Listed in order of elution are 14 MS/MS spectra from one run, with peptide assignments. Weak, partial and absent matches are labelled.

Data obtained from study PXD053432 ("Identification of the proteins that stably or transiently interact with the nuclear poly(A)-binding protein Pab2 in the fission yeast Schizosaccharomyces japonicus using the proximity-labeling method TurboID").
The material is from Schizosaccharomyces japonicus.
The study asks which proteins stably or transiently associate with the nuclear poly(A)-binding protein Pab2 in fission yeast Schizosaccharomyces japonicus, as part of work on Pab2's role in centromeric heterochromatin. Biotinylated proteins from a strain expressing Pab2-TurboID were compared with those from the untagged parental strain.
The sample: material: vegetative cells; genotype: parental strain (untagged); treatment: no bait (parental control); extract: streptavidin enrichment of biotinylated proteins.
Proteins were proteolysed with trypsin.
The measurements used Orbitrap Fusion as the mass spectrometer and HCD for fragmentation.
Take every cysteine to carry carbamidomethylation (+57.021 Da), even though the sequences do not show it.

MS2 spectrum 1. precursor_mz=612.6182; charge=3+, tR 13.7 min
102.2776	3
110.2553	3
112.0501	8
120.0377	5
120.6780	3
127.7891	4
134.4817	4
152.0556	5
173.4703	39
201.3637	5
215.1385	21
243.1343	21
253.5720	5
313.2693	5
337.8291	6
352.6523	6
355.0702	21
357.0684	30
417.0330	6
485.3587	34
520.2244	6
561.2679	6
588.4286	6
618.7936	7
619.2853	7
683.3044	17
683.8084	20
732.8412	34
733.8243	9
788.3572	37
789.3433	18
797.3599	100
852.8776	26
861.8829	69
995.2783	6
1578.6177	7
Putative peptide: IEEVEDESEKKDEEK [high]
Theoretical neutral mass: 1834.8320 Da
Precursor error: +0.4 ppm
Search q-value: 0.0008
Marked peaks:
102.2776	3	n/a
110.2553	3	n/a
112.0501	8	n/a
120.0377	5	n/a
120.6780	3	n/a
127.7891	4	n/a
134.4817	4	n/a
152.0556	5	n/a
173.4703	39	n/a
201.3637	5	n/a
215.1385	21	a2
243.1343	21	b2
253.5720	5	n/a
313.2693	5	n/a
337.8291	6	n/a
352.6523	6	n/a
355.0702	21	n/a
357.0684	30	n/a
417.0330	6	n/a
485.3587	34	n/a
520.2244	6	y4
561.2679	6	y9++
588.4286	6	n/a
618.7936	7	n/a
619.2853	7	n/a
683.3044	17	y11++
683.8084	20	y11++ isotope
732.8412	34	y12++
733.8243	9	n/a
788.3572	37	y13-H2O++
789.3433	18	n/a
797.3599	100	y13++
852.8776	26	y14-H2O++
861.8829	69	y14++
995.2783	6	n/a
1578.6177	7	n/a

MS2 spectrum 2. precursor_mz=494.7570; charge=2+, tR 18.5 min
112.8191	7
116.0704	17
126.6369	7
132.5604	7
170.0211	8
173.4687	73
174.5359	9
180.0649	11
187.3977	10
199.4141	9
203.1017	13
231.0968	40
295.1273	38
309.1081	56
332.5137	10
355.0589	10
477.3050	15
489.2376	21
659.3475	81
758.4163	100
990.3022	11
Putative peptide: TEVGIQADR [fairly high]
Theoretical neutral mass: 987.4985 Da
Precursor error: +0.9 ppm
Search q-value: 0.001
Marked peaks:
112.8191	7	n/a
116.0704	17	n/a
126.6369	7	n/a
132.5604	7	n/a
170.0211	8	n/a
173.4687	73	n/a
174.5359	9	n/a
180.0649	11	n/a
187.3977	10	n/a
199.4141	9	n/a
203.1017	13	a2
231.0968	40	b2
295.1273	38	n/a
309.1081	56	n/a
332.5137	10	n/a
355.0589	10	n/a
477.3050	15	n/a
489.2376	21	y4
659.3475	81	y6
758.4163	100	y7
990.3022	11	n/a

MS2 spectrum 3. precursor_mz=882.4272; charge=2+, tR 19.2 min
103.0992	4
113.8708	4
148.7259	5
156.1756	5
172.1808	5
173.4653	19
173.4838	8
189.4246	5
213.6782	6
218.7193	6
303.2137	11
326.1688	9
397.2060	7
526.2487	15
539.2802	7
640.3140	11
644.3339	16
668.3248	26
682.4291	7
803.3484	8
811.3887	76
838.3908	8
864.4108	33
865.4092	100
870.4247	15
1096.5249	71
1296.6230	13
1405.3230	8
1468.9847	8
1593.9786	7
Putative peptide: AAPVEAEPEPEPEDKR [fairly high]
Theoretical neutral mass: 1762.8374 Da
Precursor error: +1.4 ppm
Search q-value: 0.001
Marked peaks:
103.0992	4	n/a
113.8708	4	n/a
148.7259	5	n/a
156.1756	5	n/a
172.1808	5	n/a
173.4653	19	n/a
173.4838	8	n/a
189.4246	5	n/a
213.6782	6	n/a
218.7193	6	n/a
303.2137	11	y2
326.1688	9	internal PVE
397.2060	7	internal APVE
526.2487	15	internal PVEAE
539.2802	7	b6
640.3140	11	n/a
644.3339	16	y5
668.3248	26	b7
682.4291	7	n/a
803.3484	8	n/a
811.3887	76	y14++
838.3908	8	y15-NH3++
864.4108	33	n/a
865.4092	100	n/a
870.4247	15	y7
1096.5249	71	y9
1296.6230	13	n/a
1405.3230	8	n/a
1468.9847	8	n/a
1593.9786	7	n/a

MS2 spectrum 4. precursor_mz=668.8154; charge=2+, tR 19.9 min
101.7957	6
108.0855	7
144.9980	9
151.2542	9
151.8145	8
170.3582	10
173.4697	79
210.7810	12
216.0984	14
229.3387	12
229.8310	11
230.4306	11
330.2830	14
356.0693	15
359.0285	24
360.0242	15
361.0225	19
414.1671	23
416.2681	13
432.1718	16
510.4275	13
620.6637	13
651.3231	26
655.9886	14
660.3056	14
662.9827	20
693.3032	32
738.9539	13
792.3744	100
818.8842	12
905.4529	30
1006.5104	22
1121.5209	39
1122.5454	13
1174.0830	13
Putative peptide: NTDTIVDDTQSK [fairly high]
Theoretical neutral mass: 1335.6154 Da
Precursor error: +0.6 ppm
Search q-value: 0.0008
Marked peaks:
101.7957	6	n/a
108.0855	7	n/a
144.9980	9	n/a
151.2542	9	n/a
151.8145	8	n/a
170.3582	10	n/a
173.4697	79	n/a
210.7810	12	n/a
216.0984	14	b2
229.3387	12	n/a
229.8310	11	n/a
230.4306	11	n/a
330.2830	14	n/a
356.0693	15	n/a
359.0285	24	n/a
360.0242	15	n/a
361.0225	19	n/a
414.1671	23	b4-H2O
416.2681	13	n/a
432.1718	16	b4
510.4275	13	n/a
620.6637	13	n/a
651.3231	26	n/a
655.9886	14	n/a
660.3056	14	prec-NH3++
662.9827	20	n/a
693.3032	32	y6
738.9539	13	n/a
792.3744	100	y7
818.8842	12	n/a
905.4529	30	y8
1006.5104	22	y9
1121.5209	39	y10
1122.5454	13	n/a
1174.0830	13	n/a

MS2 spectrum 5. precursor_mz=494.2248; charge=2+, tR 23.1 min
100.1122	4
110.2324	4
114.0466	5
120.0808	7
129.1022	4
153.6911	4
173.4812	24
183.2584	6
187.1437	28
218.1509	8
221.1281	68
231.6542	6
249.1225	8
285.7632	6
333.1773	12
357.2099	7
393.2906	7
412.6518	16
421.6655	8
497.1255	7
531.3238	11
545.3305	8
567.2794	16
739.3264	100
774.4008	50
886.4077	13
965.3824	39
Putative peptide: TFGDAYDAK [high]
Theoretical neutral mass: 986.4345 Da
Precursor error: +0.5 ppm
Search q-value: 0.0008
Marked peaks:
100.1122	4	n/a
110.2324	4	n/a
114.0466	5	n/a
120.0808	7	immonium F
129.1022	4	y1-H2O
153.6911	4	n/a
173.4812	24	n/a
183.2584	6	n/a
187.1437	28	n/a
218.1509	8	y2
221.1281	68	a2
231.6542	6	n/a
249.1225	8	b2
285.7632	6	n/a
333.1773	12	y3
357.2099	7	n/a
393.2906	7	n/a
412.6518	16	n/a
421.6655	8	n/a
497.1255	7	n/a
531.3238	11	n/a
545.3305	8	n/a
567.2794	16	y5
739.3264	100	y7
774.4008	50	n/a
886.4077	13	n/a
965.3824	39	n/a

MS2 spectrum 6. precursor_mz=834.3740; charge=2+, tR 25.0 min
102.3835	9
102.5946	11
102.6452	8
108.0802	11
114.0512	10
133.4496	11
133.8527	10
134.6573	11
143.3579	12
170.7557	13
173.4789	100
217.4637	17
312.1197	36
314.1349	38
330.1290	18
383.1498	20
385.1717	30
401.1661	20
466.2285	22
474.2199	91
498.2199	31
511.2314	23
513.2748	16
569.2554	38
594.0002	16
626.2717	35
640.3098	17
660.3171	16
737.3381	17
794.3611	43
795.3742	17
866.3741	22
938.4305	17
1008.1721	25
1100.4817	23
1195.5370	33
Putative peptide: EEAAPAPAEAEQPTDAA [fairly high]
Theoretical neutral mass: 1666.7322 Da
Precursor error: +0.7 ppm
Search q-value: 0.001
Marked peaks:
102.3835	9	n/a
102.5946	11	n/a
102.6452	8	n/a
108.0802	11	n/a
114.0512	10	n/a
133.4496	11	n/a
133.8527	10	n/a
134.6573	11	n/a
143.3579	12	n/a
170.7557	13	n/a
173.4789	100	n/a
217.4637	17	n/a
312.1197	36	b3-H2O
314.1349	38	internal PTD
330.1290	18	b3
383.1498	20	b4-H2O
385.1717	30	internal PTDA
401.1661	20	b4
466.2285	22	internal PAPAE
474.2199	91	y5
498.2199	31	b5
511.2314	23	n/a
513.2748	16	n/a
569.2554	38	b6
594.0002	16	n/a
626.2717	35	n/a
640.3098	17	n/a
660.3171	16	n/a
737.3381	17	b8
794.3611	43	n/a
795.3742	17	n/a
866.3741	22	b9
938.4305	17	n/a
1008.1721	25	n/a
1100.4817	23	n/a
1195.5370	33	n/a

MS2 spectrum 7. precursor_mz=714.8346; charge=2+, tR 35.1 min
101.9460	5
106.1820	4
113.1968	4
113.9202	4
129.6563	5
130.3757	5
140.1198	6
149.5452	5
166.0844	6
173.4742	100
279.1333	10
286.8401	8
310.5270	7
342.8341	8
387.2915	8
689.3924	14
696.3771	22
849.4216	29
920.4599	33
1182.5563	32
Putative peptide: VM(ox)DFACGTGLVSR [fairly high]
Theoretical neutral mass: 1427.6537 Da
Precursor error: +0.6 ppm
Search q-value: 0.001
Marked peaks:
101.9460	5	n/a
106.1820	4	n/a
113.1968	4	n/a
113.9202	4	n/a
129.6563	5	n/a
130.3757	5	n/a
140.1198	6	n/a
149.5452	5	n/a
166.0844	6	n/a
173.4742	100	n/a
279.1333	10	n/a
286.8401	8	n/a
310.5270	7	n/a
342.8341	8	n/a
387.2915	8	n/a
689.3924	14	y7
696.3771	22	n/a
849.4216	29	y8
920.4599	33	y9
1182.5563	32	y11

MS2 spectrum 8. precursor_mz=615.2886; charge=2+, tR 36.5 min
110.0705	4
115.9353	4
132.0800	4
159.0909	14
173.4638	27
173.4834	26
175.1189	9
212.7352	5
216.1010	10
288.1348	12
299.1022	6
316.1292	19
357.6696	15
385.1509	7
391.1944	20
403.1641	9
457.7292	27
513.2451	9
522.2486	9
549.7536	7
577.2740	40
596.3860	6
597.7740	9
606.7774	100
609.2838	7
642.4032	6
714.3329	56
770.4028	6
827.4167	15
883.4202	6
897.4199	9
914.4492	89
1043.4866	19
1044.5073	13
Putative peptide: WESLHWSER [high]
Theoretical neutral mass: 1228.5625 Da
Precursor error: +0.1 ppm
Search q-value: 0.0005
Marked peaks:
110.0705	4	immonium H
115.9353	4	n/a
132.0800	4	n/a
159.0909	14	immonium W
173.4638	27	n/a
173.4834	26	n/a
175.1189	9	y1
212.7352	5	n/a
216.1010	10	n/a
288.1348	12	a2
299.1022	6	n/a
316.1292	19	b2
357.6696	15	y5++
385.1509	7	b3-H2O
391.1944	20	y3
403.1641	9	b3
457.7292	27	y7++
513.2451	9	y8-H2O++
522.2486	9	y8++
549.7536	7	n/a
577.2740	40	y4
596.3860	6	n/a
597.7740	9	n/a
606.7774	100	prec-NH3++
609.2838	7	n/a
642.4032	6	n/a
714.3329	56	y5
770.4028	6	n/a
827.4167	15	y6
883.4202	6	n/a
897.4199	9	y7-NH3
914.4492	89	y7
1043.4866	19	y8
1044.5073	13	n/a

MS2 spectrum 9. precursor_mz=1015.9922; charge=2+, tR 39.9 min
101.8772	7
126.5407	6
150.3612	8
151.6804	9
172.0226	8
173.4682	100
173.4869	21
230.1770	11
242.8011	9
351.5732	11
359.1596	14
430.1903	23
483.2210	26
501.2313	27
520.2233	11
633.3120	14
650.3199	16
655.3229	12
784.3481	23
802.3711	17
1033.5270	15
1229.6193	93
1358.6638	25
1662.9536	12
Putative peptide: SEAAAAATEPVTEAEVDELK [fairly high]
Theoretical neutral mass: 2029.9692 Da
Precursor error: +0.3 ppm
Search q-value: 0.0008
Marked peaks:
101.8772	7	n/a
126.5407	6	n/a
150.3612	8	n/a
151.6804	9	n/a
172.0226	8	n/a
173.4682	100	n/a
173.4869	21	n/a
230.1770	11	n/a
242.8011	9	n/a
351.5732	11	n/a
359.1596	14	b4
430.1903	23	b5
483.2210	26	b6-H2O
501.2313	27	b6
520.2233	11	n/a
633.3120	14	n/a
650.3199	16	n/a
655.3229	12	n/a
784.3481	23	b9-H2O
802.3711	17	b9
1033.5270	15	n/a
1229.6193	93	y11
1358.6638	25	y12
1662.9536	12	n/a

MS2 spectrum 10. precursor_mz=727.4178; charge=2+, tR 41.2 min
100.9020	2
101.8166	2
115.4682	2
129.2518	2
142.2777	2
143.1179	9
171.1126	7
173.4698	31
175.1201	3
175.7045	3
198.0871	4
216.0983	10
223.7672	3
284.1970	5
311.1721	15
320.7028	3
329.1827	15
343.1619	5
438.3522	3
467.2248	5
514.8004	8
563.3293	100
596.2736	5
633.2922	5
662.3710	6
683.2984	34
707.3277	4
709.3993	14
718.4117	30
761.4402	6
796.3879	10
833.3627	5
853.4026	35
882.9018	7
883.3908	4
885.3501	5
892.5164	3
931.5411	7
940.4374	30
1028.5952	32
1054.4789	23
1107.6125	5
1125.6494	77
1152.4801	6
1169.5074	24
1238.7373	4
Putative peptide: QSLPPGLVVTEVSK [fairly high]
Theoretical neutral mass: 1452.8188 Da
Precursor error: +1.5 ppm
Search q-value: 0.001
Marked peaks:
100.9020	2	n/a
101.8166	2	n/a
115.4682	2	n/a
129.2518	2	n/a
142.2777	2	n/a
143.1179	9	internal GL-CO
171.1126	7	internal GL
173.4698	31	n/a
175.1201	3	n/a
175.7045	3	n/a
198.0871	4	b2-H2O
216.0983	10	b2
223.7672	3	n/a
284.1970	5	n/a
311.1721	15	b3-H2O
320.7028	3	n/a
329.1827	15	b3
343.1619	5	n/a
438.3522	3	n/a
467.2248	5	n/a
514.8004	8	y10++
563.3293	100	y11++
596.2736	5	n/a
633.2922	5	n/a
662.3710	6	y6
683.2984	34	n/a
707.3277	4	n/a
709.3993	14	n/a
718.4117	30	prec-H2O++
761.4402	6	y7
796.3879	10	n/a
833.3627	5	n/a
853.4026	35	n/a
882.9018	7	n/a
883.3908	4	n/a
885.3501	5	n/a
892.5164	3	n/a
931.5411	7	y9
940.4374	30	n/a
1028.5952	32	y10
1054.4789	23	n/a
1107.6125	5	n/a
1125.6494	77	y11
1152.4801	6	n/a
1169.5074	24	n/a
1238.7373	4	y12

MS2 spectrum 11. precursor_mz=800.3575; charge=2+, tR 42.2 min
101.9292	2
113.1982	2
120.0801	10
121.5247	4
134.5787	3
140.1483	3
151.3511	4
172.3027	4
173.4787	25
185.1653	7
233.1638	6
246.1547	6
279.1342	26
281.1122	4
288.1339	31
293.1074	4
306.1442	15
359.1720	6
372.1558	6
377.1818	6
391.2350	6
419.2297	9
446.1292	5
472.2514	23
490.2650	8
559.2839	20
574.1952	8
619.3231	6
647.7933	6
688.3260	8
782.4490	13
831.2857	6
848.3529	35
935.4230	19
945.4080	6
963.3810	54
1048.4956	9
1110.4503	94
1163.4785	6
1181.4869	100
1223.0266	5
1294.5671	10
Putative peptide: GTFIAFDCESPEAR [high]
Theoretical neutral mass: 1598.7035 Da
Precursor error: -1.9 ppm
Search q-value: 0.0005
Marked peaks:
101.9292	2	n/a
113.1982	2	n/a
120.0801	10	immonium F
121.5247	4	n/a
134.5787	3	n/a
140.1483	3	n/a
151.3511	4	n/a
172.3027	4	n/a
173.4787	25	n/a
185.1653	7	n/a
233.1638	6	n/a
246.1547	6	y2
279.1342	26	n/a
281.1122	4	n/a
288.1339	31	b3-H2O
293.1074	4	n/a
306.1442	15	b3
359.1720	6	n/a
372.1558	6	n/a
377.1818	6	n/a
391.2350	6	a4
419.2297	9	b4
446.1292	5	n/a
472.2514	23	y4
490.2650	8	b5
559.2839	20	y5
574.1952	8	n/a
619.3231	6	b6-H2O
647.7933	6	y11++
688.3260	8	y6
782.4490	13	n/a
831.2857	6	n/a
848.3529	35	y7
935.4230	19	n/a
945.4080	6	n/a
963.3810	54	y8
1048.4956	9	n/a
1110.4503	94	y9
1163.4785	6	y10-H2O
1181.4869	100	y10
1223.0266	5	n/a
1294.5671	10	y11

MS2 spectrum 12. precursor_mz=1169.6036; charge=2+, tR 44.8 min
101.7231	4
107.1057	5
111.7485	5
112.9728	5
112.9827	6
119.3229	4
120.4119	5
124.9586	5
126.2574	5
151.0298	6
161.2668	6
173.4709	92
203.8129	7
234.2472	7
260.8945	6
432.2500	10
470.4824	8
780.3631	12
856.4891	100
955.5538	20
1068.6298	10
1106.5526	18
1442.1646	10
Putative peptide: AQAAQAANAQESEIVPVEVSLGR [low]
Marked peaks:
101.7231	4	n/a
107.1057	5	n/a
111.7485	5	n/a
112.9728	5	n/a
112.9827	6	n/a
119.3229	4	n/a
120.4119	5	n/a
124.9586	5	n/a
126.2574	5	n/a
151.0298	6	n/a
161.2668	6	n/a
173.4709	92	n/a
203.8129	7	n/a
234.2472	7	n/a
260.8945	6	n/a
432.2500	10	y4
470.4824	8	n/a
780.3631	12	b9-NH3
856.4891	100	y8
955.5538	20	y9
1068.6298	10	y10
1106.5526	18	n/a
1442.1646	10	n/a

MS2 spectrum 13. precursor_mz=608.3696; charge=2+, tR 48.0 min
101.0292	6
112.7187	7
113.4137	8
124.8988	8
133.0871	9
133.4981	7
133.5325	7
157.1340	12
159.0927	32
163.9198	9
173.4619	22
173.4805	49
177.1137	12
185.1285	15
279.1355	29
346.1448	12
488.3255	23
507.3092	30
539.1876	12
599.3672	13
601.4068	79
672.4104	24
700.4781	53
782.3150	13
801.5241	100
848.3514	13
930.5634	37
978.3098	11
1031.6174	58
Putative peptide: LATETVLTVLR [high]
Theoretical neutral mass: 1214.7234 Da
Precursor error: +1.0 ppm
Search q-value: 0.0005
Marked peaks:
101.0292	6	n/a
112.7187	7	n/a
113.4137	8	n/a
124.8988	8	n/a
133.0871	9	n/a
133.4981	7	n/a
133.5325	7	n/a
157.1340	12	a2
159.0927	32	n/a
163.9198	9	n/a
173.4619	22	n/a
173.4805	49	n/a
177.1137	12	n/a
185.1285	15	b2
279.1355	29	n/a
346.1448	12	n/a
488.3255	23	y4
507.3092	30	y9-H2O++
539.1876	12	n/a
599.3672	13	prec-H2O++
601.4068	79	y5
672.4104	24	n/a
700.4781	53	y6
782.3150	13	n/a
801.5241	100	y7
848.3514	13	n/a
930.5634	37	y8
978.3098	11	n/a
1031.6174	58	y9

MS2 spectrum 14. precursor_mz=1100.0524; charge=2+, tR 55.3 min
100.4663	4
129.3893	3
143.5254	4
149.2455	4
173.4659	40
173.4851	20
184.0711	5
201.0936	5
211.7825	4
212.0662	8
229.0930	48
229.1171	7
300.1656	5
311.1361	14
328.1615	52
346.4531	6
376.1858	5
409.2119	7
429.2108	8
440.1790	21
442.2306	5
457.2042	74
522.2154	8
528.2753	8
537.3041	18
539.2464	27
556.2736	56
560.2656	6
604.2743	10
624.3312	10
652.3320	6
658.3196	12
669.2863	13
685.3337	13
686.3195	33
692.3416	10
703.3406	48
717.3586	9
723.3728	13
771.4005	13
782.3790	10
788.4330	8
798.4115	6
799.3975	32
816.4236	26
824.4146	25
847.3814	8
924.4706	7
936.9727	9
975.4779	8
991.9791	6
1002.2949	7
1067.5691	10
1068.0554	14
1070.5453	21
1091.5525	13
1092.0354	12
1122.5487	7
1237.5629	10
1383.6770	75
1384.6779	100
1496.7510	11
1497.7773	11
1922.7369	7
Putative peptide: NNVEVFLPTDFVTADKFDK [high]
Theoretical neutral mass: 2198.0895 Da
Precursor error: +0.3 ppm
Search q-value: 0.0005
Marked peaks:
100.4663	4	n/a
129.3893	3	n/a
143.5254	4	n/a
149.2455	4	n/a
173.4659	40	n/a
173.4851	20	n/a
184.0711	5	n/a
201.0936	5	n/a
211.7825	4	n/a
212.0662	8	b2-NH3
229.0930	48	b2
229.1171	7	internal VE
300.1656	5	a3
311.1361	14	b3-NH3
328.1615	52	b3
346.4531	6	n/a
376.1858	5	internal EVF
409.2119	7	y3
429.2108	8	a4
440.1790	21	b4-NH3
442.2306	5	internal NVEV
457.2042	74	b4
522.2154	8	n/a
528.2753	8	a5
537.3041	18	y4
539.2464	27	b5-NH3
556.2736	56	b5
560.2656	6	n/a
604.2743	10	n/a
624.3312	10	n/a
652.3320	6	y5
658.3196	12	n/a
669.2863	13	n/a
685.3337	13	b6-H2O
686.3195	33	b6-NH3
692.3416	10	y12++
703.3406	48	b6
717.3586	9	n/a
723.3728	13	y6
771.4005	13	n/a
782.3790	10	n/a
788.4330	8	a7
798.4115	6	b7-H2O
799.3975	32	b7-NH3
816.4236	26	b7
824.4146	25	y7
847.3814	8	n/a
924.4706	7	n/a
936.9727	9	n/a
975.4779	8	n/a
991.9791	6	n/a
1002.2949	7	n/a
1067.5691	10	n/a
1068.0554	14	n/a
1070.5453	21	y9
1091.5525	13	prec-NH3++
1092.0354	12	n/a
1122.5487	7	n/a
1237.5629	10	n/a
1383.6770	75	y12
1384.6779	100	y12 isotope
1496.7510	11	y13
1497.7773	11	n/a
1922.7369	7	n/a